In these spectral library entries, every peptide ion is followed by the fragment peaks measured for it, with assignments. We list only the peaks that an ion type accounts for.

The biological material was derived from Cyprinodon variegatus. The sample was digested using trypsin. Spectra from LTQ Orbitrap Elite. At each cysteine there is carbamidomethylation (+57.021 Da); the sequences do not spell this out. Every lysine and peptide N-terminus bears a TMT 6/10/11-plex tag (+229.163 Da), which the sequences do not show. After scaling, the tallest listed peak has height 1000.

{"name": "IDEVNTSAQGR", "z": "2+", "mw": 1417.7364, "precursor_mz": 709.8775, "data": {"158.092": [145, "y1-NH3"], "175.119": [346, "y1"], "215.114": [47, "y2-NH3"], "230.170": [1000, "whole tag"], "315.260": [107, "a1"], "343.255": [86, "b1"], "360.200": [52, "y3"], "458.281": [196, "b2"], "518.269": [72, "y5"], "559.331": [97, "a3"], "587.324": [293, "b3"], "686.391": [186, "b4"], "800.436": [137, "b5"], "832.427": [125, "y8"], "961.469": [395, "y9"], "1076.488": [296, "y10"], "1418.736": [585, "precursor"]}}
Confidence in the match: 0.99